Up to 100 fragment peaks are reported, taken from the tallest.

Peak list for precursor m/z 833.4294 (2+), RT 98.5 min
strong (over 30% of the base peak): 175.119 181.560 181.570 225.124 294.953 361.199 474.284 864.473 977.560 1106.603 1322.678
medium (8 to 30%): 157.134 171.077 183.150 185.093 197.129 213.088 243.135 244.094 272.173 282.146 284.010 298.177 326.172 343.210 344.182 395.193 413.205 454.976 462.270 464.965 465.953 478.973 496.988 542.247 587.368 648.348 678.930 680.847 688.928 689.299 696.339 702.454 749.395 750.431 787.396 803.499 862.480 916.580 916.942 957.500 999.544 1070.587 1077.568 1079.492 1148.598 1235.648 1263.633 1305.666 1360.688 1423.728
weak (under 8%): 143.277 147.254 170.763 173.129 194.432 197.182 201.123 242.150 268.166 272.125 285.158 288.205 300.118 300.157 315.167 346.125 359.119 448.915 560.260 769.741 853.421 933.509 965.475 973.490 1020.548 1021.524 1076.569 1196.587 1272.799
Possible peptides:
1. [Acetyl]-SITSEELNYLIWR 0.99
Modified residues: acetylation on the N-terminus
Formula: C76H116N18O24
Calculated mass: 1664.8410 Da
Precursor error: +2.0 ppm
Protein: SIR4-interacting protein SIF2 (SIF2, P38262)
Protein positions: 2-14
Organism: Saccharomyces cerevisiae
Measured neutral mass: 1664.844 Da
Order not shown by the fragments: S1-I2
Assignments:
mz,ion
175.119,y1
225.124,b2-H2O
243.135,b2
326.172,b3-H2O
344.182,b3
346.125,int(SEE)
361.199,y2
413.205,b4-H2O
474.284,y3
542.247,b5-H2O
560.260,b5
587.368,y4
689.299,b6
750.431,y5
864.473,y6
977.560,y7
1079.492,b9
1106.603,y8
1235.648,y9
1305.666,b11
1322.678,y10
1423.728,y11

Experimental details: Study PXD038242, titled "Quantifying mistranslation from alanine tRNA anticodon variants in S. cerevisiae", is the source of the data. Taxon: Saccharomyces cerevisiae. Sample details: material: cells; medium: medium lacking leucine and uracil. The enzyme used for digestion was trypsin. Peptides were fragmented with HCD and the spectra were recorded on Orbitrap Eclipse.